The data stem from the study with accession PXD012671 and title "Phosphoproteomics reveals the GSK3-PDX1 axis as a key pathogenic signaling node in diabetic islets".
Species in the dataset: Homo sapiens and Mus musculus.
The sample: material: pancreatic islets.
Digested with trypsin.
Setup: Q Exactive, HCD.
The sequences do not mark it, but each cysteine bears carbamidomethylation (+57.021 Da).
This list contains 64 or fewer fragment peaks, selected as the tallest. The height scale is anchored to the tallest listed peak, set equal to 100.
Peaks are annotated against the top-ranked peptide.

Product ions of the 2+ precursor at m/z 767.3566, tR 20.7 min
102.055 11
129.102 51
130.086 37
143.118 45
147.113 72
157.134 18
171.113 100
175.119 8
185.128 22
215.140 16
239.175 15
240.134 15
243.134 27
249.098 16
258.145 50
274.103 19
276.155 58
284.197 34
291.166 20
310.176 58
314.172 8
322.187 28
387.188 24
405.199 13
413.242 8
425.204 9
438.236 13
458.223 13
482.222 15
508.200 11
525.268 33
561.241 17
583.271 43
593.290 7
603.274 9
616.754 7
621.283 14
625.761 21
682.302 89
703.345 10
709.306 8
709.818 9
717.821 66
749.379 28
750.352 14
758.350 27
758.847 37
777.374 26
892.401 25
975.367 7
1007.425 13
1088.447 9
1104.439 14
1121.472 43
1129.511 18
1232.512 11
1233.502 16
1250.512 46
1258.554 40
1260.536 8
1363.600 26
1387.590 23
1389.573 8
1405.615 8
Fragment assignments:
| m/z | ion |
|---|---|
| 147.113 | y1 |
| 276.155 | y2 |
| 405.199 | y3 |
| 777.374 | y6 |
| 892.401 | y7 |
| 1007.425 | y8 |
| 1121.472 | y9 |
| 561.241 | y9^2 |
| 1250.512 | y10 |
| 625.761 | y10^2 |
| 1363.600 | y11 |
| 682.302 | y11^2 |
| 717.821 | y12^2 |
| 171.113 | b2 |
| 284.197 | b3 |
| 413.242 | b4 |
| 1129.511 | b10 |
| 1258.554 | b11 |
| 1387.590 | b12 |
| 129.102 | y1-H2O |
| 130.086 | y1-NH3 |
| 258.145 | y2-H2O |
| 387.188 | y3-H2O |
| 1104.439 | y9-NH3 |
| 1232.512 | y10-H2O |
| 616.754 | y10-H2O^2 |
| 709.306 | y12-NH3^2 |
| 143.118 | a2 |
| 758.350 | precursor-H2O^2 |
| 758.847 | precursor-NH3^2 |
| 157.134 | int. AL-CO |
| 185.128 | int. AL |
| 215.140 | int. LE-CO |
| 243.134 | int. LE |
| 314.172 | int. ALE |
| 102.055 | Imm-E |
Sequences that fit:
1) VALENDDRSEEEK | 99%
PTMs: none; Molecular formula: C61H100N18O28; Precursor error: +2.1 ppm; Share of listed intensity explained: 71%; Bonds covered: 10 of 12; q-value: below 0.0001; Observed mass: 1532.699 Da; Stretches of unproven order: R8-E10